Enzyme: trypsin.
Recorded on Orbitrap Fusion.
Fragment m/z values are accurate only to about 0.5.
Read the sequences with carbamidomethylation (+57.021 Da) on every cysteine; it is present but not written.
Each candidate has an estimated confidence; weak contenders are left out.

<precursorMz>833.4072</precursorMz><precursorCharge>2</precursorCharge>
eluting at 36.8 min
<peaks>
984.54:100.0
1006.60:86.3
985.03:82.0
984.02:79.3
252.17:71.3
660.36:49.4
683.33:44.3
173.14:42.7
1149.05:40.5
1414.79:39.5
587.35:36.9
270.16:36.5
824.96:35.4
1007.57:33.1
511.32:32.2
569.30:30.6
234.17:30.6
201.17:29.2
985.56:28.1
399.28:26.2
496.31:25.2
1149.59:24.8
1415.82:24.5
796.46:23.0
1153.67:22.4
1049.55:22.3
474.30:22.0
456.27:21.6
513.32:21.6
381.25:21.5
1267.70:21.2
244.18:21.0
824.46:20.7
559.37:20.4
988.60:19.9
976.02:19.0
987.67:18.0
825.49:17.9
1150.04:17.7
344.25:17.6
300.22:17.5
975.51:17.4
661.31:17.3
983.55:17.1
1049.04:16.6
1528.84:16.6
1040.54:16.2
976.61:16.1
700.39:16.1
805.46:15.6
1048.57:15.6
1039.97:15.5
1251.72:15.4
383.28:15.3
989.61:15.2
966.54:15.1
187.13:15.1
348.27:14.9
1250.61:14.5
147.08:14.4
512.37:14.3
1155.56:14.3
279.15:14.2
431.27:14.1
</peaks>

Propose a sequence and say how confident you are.
HNFNFPLLGDYNSK (confident, 99%)

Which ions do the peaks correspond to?
147.08	y1
234.17	y2
252.17	b2
348.27	y3
381.25	b3-H2O
399.28	b3
496.31	b4-NH3
511.32	y4
512.37	y4 iso1
513.32	b4
660.36	b5
661.31	b5 iso1
683.33	y6
796.46	y7
824.46	prec-H2O^2
966.54	b8-NH3
983.55	b8
988.60	y9-H2O
989.61	y9-H2O iso1
1006.60	y9
1007.57	y9 iso1
1040.54	b9
1153.67	y10
1155.56	b10
1267.70	y11
1414.79	y12
1415.82	y12 iso1
1528.84	y13

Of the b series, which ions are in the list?
b2, b3, b4, b5, b8, b9 and b10.

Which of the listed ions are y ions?
y1, y2, y3, y4, y6, y7, y9, y10, y11, y12 and y13.